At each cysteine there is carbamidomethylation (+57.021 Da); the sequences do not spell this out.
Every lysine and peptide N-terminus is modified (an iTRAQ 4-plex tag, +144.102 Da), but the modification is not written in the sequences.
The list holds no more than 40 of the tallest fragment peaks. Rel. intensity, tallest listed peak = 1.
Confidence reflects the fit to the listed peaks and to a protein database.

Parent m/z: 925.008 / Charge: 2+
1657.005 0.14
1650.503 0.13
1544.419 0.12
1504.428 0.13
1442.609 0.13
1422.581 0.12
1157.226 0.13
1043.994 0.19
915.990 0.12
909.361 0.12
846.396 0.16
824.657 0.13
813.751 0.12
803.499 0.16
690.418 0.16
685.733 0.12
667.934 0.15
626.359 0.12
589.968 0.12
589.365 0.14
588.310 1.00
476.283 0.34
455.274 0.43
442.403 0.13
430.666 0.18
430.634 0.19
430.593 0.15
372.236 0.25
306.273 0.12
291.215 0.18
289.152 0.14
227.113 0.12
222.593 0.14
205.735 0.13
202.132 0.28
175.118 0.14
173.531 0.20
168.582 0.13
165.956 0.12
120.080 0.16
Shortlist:
1. GLGTDEESILTLLTSR	0.99
Modified residues: only the fixed ones | Calculated monoisotopic mass: 1847.9962 Da | Explained intensity: 44% | Backbone bonds with an ion: 9 of 15 | Organism: Homo sapiens | Measured neutral mass: 1848.001 Da
Explained peaks: 588.310 [b5] | 455.274 [b4-H2O] | 476.283 [y4] | 202.132 [b1] | 372.236 [b3] | 803.499 [y7] | 690.418 [y6] | 846.396 [b7] | 589.365 [y5] | 175.118 [y1] | 915.990 [p-H2O++]

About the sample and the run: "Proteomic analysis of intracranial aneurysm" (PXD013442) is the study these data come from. Organism of origin: Homo sapiens. Sample conditions: material: brain vessel tissue; groups in itraq mix: control and three intracranial aneurysm subgroups (pooled). Protease used: trypsin. Measured on LTQ Orbitrap (HCD).